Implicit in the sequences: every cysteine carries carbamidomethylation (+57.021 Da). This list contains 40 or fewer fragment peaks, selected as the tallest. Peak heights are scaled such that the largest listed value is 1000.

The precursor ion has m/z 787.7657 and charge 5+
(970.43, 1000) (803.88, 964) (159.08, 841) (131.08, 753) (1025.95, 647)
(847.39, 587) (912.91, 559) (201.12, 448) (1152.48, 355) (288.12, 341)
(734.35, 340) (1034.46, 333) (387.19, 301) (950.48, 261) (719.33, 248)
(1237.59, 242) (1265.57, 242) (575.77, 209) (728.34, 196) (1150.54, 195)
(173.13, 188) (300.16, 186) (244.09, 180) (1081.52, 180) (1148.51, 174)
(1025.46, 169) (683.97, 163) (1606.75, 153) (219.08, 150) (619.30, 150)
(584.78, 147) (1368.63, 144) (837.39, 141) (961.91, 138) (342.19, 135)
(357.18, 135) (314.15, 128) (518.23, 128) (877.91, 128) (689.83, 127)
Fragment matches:
- y10, 1152.48
- y11 +L, 1265.57
- y12^2+ +L, 689.83
- y14 +PM, 1606.75
- y14^2+, 803.88
- y15^2+ +S, 847.39
- y16^2+ +M, 912.91
- y17^2+ +D, 970.43
- y18^2+ +Q, 1034.46
- y20^2+ +DL, 1148.51
- b2 +SA, 159.08
- b3 +E, 288.12
- b11, 1237.59
- b11^2+, 619.30
- b12 +M, 1368.63
- b13^2+ +S, 728.34
- b16^2+ +LAD, 877.91
- y7-H2O^2+, 387.19
- y17-NH3^2+, 961.91
- y18-H2O^2+, 1025.46
- y18-NH3^2+, 1025.95
- b13-H2O^2+, 719.33
- a2, 131.08
- int MS, 219.08
- int QD, 244.09
- int LAD, 300.16
Top candidate: SAEPDLTHSWLMSLADLQDMSPMLLSCNGPDKLFD
Assignment confidence: 90%
Other candidates: none
Chemical formula: C170H264N42O57S4 | Calculated mass: 3933.7933 Da | Precursor error: -0.3 ppm | Neutral mass: 3933.792 Da | Residues whose order the peaks leave open: S1-A2, P4-L11, L14-A15, P22-M23, S26-D35

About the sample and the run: This sample is of Homo sapiens origin. Which fragmentation method? HCD.